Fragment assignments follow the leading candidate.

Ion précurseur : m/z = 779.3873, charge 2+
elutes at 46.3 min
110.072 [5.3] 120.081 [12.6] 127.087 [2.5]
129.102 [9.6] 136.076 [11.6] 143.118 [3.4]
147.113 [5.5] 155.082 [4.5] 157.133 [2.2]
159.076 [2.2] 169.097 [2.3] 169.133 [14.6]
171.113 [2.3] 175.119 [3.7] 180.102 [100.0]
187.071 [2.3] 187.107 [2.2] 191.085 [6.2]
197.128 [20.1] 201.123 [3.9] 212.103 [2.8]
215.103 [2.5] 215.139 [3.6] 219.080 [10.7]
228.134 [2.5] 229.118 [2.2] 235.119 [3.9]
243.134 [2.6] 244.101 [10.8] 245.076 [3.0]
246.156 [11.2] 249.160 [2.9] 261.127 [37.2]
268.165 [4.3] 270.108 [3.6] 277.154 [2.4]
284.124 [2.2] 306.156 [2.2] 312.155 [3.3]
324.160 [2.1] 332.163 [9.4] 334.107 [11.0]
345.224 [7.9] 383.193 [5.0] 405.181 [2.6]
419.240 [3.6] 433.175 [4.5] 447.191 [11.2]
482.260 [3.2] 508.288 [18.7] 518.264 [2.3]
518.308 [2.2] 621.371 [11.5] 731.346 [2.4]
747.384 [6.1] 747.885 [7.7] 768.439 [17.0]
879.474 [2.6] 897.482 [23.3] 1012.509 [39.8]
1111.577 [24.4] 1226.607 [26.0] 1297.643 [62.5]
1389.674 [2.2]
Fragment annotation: 246.16 (y2); 345.22 (y3); 508.29 (y4); 621.37 (y5); 768.44 (y6); 897.48 (y7); 1012.51 (y8); 1111.58 (y9); 1226.61 (y10); 1297.64 (y11); 261.13 (b2); 332.16 (b3); 447.19 (b4); 879.47 (y7-H2O); 197.13 (b2-CH4SO); 268.17 (b3-CH4SO); 383.19 (b4-CH4SO); 482.26 (b5-CH4SO); 747.38 (parent-CH4SO++); 159.08 (int. AD-CO); 187.07 (int. AD); 187.11 (int. DV-CO); 191.09 (int. M(+15.99)A-CO); 215.10 (int. DV); 219.08 (int. M(+15.99)A); 245.08 (int. DE); 249.16 (int. LY-CO); 277.15 (int. LY); 334.11 (int. M(+15.99)AD); 419.24 (int. YVR); 433.18 (int. M(+15.99)ADV); 120.08 (immonium F); 136.08 (immonium Y); 747.89 (parent-CH4SO++ 13C)
Best candidate: LM(+15.99)ADVDEFLYVRA, probability 0.99
Calculated monoisotopic mass: 1556.7545 Da
Intensity explained: 67%
Bond coverage: 10 of 12
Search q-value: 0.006
From protein: SH3 domain protein (sleB_3, C7G5R8)
Location: 181-193
Species: Roseburia intestinalis
Precursor neutral mass: 1556.760 Da
Peptide ends: one end was not made by the enzyme

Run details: Organism(s): Roseburia intestinalis L1-82. Protease for the digest: trypsin. Data were collected with HCD fragmentation on Q Exactive.